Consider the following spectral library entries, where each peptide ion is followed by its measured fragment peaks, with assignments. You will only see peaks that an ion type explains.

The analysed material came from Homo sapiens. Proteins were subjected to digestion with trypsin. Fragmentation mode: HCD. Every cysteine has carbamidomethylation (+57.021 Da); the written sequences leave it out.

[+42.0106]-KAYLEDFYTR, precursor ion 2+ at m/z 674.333
1177.547 : 56 = y9, 1106.513 : 100 = y8, 943.443 : 71 = y7, 830.368 : 68 = y6, 701.331 : 16 = y5, 586.303 : 25 = y4, 405.215 : 65 = b3, 277.155 : 16 = internal-YL
249.162 : 15 = internal-YL-CO, 242.150 : 88 = b2, 214.155 : 98 = a2, 175.119 : 95 = y1, 171.113 : 28 = b1, 158.092 : 13 = y1-NH3, 143.119 : 82 = a1, 136.076 : 95 = immonium Y
120.081 : 81 = immonium F, 102.055 : 14 = immonium E
Assignment confidence: 99%

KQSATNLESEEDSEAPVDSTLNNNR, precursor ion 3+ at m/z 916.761
1619.704 : 11 = b15, 1548.667 : 5 = b14, 1332.591 : 6 = b12, 1329.641 : 5 = y12, 1217.565 : 7 = b11, 1200.599 : 14 = y11, 1129.561 : 100 = y10, 1112.538 : 6 = y10-NH3
1111.549 : 3 = y10-H2O, 1088.522 : 6 = b10, 1032.507 : 10 = y9, 959.482 : 4 = b9, 933.440 : 39 = y8, 872.449 : 15 = b8, 818.413 : 24 = y7, 743.405 : 9 = b7
731.380 : 9 = y6, 600.803 : 6 = y11++, 565.284 : 24 = y10++, 517.248 : 17 = y4, 516.279 : 3 = b5, 500.221 : 2 = y4-NH3, 461.152 : 7 = internal-SEED, 403.205 : 6 = y3
399.188 : 2 = internal-PVDS, 346.125 : 2 = internal-ESE, 312.155 : 11 = internal-PVD, 289.162 : 5 = y2, 288.119 : 4 = internal-SEA, 257.161 : 2 = b2, 217.082 : 8 = internal-ES, 216.098 : 2 = internal-QS
201.088 : 2 = internal-EA, 199.072 : 5 = internal-ES-H2O, 197.129 : 8 = internal-PV, 175.119 : 5 = y1, 169.134 : 18 = internal-PV-CO, 169.097 : 4 = internal-AP, 102.055 : 6 = immonium E, 101.072 : 4 = immonium Q
Assignment confidence: 99%

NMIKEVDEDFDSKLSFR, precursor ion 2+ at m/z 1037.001
1714.834 : 37 = y14, 1586.734 : 55 = y13, 1569.720 : 8 = y13-NH3, 1568.711 : 7 = y13-H2O, 1458.691 : 49 = y12 13C, 1457.693 : 49 = y12, 1358.624 : 56 = y11, 1336.580 : 10 = b11
1243.598 : 37 = y10, 1074.473 : 9 = b9, 1028.495 : 38 = precursor-NH3++, 1028.005 : 12 = precursor-H2O++, 999.526 : 30 = y8, 914.962 : 33 = y15++ 13C, 914.459 : 26 = y15++, 858.417 : 47 = y14++ 13C
857.916 : 36 = y14++, 852.453 : 10 = y7, 849.410 : 6 = y14-NH3++, 830.408 : 21 = b7, 737.430 : 50 = y6, 715.381 : 21 = b6, 616.311 : 33 = b5, 599.291 : 10 = b5-NH3
598.300 : 10 = b5-H2O, 522.304 : 13 = y4, 472.243 : 9 = internal-KEVD, 409.218 : 19 = y3, 359.174 : 71 = b3, 357.214 : 7 = internal-KEV, 246.090 : 100 = b2, 242.186 : 22 = internal-IK
218.096 : 44 = a2, 175.119 : 13 = y1
Assignment confidence: 99%

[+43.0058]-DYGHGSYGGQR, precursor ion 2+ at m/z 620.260
1065.395 : 1 = b10, 918.415 : 16 = y9, 861.393 : 16 = y8, 805.283 : 1 = b7-H2O, 724.335 : 100 = y7, 706.318 : 2 = y7-H2O, 667.314 : 21 = y6, 660.236 : 3 = b6
611.747 : 30 = precursor-NH3++, 611.252 : 17 = precursor-H2O++, 580.283 : 13 = y5, 573.204 : 5 = b5, 541.243 : 52 = y10++, 532.237 : 9 = y10-H2O++, 516.182 : 11 = b4, 488.187 : 12 = a4
459.711 : 25 = y9++, 450.707 : 2 = y9-H2O++, 445.182 : 7 = internal-HGSY, 431.201 : 60 = y8++, 422.195 : 4 = y8-H2O++, 417.220 : 10 = y4, 415.171 : 1 = internal-YGHG, 379.124 : 3 = b3
360.198 : 2 = y3, 358.149 : 6 = internal-YGH, 322.103 : 5 = b2, 251.102 : 4 = internal-SY, 195.087 : 9 = internal-GH
Assignment confidence: 99%